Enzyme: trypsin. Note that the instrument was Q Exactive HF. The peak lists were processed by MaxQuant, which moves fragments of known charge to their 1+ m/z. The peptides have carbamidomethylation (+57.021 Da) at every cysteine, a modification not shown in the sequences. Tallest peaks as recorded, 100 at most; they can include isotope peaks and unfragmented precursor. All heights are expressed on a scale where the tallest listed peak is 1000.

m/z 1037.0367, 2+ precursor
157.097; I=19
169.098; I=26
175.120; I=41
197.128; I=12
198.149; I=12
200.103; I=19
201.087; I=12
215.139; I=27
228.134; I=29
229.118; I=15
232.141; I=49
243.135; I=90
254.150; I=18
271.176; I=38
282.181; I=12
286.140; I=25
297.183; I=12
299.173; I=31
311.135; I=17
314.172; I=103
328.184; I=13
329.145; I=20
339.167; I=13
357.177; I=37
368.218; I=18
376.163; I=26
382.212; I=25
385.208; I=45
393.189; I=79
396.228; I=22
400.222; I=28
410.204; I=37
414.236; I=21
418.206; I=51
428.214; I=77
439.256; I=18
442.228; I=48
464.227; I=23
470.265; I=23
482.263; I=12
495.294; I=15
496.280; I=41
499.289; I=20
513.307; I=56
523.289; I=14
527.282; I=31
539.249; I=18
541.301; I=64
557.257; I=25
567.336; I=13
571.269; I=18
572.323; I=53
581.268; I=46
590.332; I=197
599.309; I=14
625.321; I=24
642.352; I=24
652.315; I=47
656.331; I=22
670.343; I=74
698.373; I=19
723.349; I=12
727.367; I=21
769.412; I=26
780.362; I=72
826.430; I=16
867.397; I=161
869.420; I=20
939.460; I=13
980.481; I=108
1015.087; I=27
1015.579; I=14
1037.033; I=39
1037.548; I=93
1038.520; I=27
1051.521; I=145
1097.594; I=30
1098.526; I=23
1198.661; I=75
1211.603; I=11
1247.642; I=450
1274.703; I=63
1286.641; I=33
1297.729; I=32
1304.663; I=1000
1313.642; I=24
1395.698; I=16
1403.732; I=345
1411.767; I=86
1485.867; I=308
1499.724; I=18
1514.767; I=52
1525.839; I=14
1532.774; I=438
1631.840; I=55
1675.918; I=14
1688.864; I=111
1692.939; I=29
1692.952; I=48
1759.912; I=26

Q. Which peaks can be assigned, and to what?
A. 157.10 [internal GV], 175.12 [y1], 197.13 [internal PV], 200.10 [internal AAG], 201.09 [internal EA], 215.14 [a2], 228.13 [internal AGV], 229.12 [internal VE], 232.14 [y2], 243.14 [b2], 254.15 [internal VGP], 286.14 [internal GVE], 299.17 [internal AAGV], 314.17 [b3], 329.15 [internal EAAG], 357.18 [internal AGVE], 385.21 [b4], 414.24 [a5], 418.21 [y4], 442.23 [b5], 513.31 [a6], 523.29 [b6-H2O], 541.30 [b6], 581.27 [y5], 642.35 [a7], 670.34 [b7], 723.35 [y7], 769.41 [b8], 780.36 [y8], 826.43 [b9], 867.40 [y9], 980.48 [y10], 1037.03 [parent^2], 1051.52 [y11], 1247.64 [y13], 1286.64 [y14-H2O], 1304.66 [y14], 1403.73 [y15], 1514.77 [y16-H2O], 1532.77 [y16], 1631.84 [y17], 1688.86 [y18], 1759.91 [y19]

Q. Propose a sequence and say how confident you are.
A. LEAAGVEVGPVALSGAAYGEGR (0.99)

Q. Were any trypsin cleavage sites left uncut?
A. The peptide contains none.

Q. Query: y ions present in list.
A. y1, y2, y4, y5, y7, y8, y9, y10, y11, y13, y14, y15, y16, y17, y18 and y19.